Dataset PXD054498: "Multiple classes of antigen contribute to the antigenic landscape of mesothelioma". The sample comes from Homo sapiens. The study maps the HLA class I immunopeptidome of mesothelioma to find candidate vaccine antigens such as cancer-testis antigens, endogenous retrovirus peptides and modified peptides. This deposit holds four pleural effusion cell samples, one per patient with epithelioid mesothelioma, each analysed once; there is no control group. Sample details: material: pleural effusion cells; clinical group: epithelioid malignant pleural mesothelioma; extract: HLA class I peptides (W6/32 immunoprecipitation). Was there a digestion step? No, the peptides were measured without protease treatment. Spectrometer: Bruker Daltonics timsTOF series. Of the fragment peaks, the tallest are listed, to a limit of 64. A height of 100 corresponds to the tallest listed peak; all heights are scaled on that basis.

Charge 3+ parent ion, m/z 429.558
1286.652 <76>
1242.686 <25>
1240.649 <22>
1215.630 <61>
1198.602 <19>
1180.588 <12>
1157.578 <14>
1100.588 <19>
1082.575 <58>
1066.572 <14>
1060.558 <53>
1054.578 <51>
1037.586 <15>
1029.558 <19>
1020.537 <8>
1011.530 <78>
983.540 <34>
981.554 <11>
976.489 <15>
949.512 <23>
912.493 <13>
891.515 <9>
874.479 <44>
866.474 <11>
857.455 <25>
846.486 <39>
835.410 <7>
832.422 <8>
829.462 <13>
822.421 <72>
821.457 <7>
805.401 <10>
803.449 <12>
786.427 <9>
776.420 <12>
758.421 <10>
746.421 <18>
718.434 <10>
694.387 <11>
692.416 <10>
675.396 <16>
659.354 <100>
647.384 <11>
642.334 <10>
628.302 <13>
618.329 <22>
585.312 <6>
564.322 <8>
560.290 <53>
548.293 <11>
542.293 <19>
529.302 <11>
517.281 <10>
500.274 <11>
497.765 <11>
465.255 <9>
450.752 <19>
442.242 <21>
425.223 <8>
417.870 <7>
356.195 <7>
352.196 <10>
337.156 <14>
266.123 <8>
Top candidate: AHQKYVRQAW
ID confidence: high
Bond coverage: 8 of 9
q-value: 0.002
Protein match: Large ribosomal subunit protein eL14 (RPL14, P50914)
Taxon: Homo sapiens
Neutral mass: 1285.652 Da
What each peak is: 337.156 [b3] | 356.195 [int(RQA)] | 442.242 [b7++] | 465.255 [b4] | 497.765 [b8-NH3++] | 560.290 [y4] | 628.302 [b5] | 642.334 [y5-NH3] | 659.354 [y5] | 805.401 [y6-NH3] | 822.421 [y6] | 866.474 [b7-NH3] | 983.540 [a8] | 1011.530 [b8] | 1054.578 [a9] | 1082.575 [b9] | 1198.602 [y9-NH3] | 1215.630 [y9] | 1286.652 [prec]